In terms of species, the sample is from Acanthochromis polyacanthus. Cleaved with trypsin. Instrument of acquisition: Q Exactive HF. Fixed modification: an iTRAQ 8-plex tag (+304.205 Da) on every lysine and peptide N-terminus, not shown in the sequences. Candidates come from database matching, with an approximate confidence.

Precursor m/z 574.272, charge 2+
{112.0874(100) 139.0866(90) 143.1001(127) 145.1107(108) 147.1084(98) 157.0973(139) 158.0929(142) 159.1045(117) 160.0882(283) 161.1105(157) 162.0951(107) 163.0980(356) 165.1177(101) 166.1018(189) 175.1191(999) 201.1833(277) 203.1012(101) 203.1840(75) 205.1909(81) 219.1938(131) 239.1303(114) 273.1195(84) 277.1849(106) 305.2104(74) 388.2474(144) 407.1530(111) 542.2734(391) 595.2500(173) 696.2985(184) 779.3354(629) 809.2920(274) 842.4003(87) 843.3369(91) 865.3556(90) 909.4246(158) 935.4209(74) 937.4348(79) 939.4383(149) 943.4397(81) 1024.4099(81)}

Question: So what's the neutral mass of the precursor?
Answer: (m/z − 1.00728) × 2 = 1146.529 Da.

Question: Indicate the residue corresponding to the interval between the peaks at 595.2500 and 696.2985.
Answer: Gap 101.0485: threonine (T), residue mass 101.0477.

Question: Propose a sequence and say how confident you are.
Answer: M(ox)TSSMDR (very high, 99%)

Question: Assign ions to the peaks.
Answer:
112.0874 → immonium R-NH3
158.0929 → y1-NH3
175.1191 → y1
273.1195 → y2-NH3
305.2104 → whole tag
542.2734 → precursor-CH4SO^2
595.2500 → y5
696.2985 → y6
909.4246 → b6-CH4SO

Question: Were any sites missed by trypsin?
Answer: Zero.

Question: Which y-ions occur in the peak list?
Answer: y1, y5 and y6.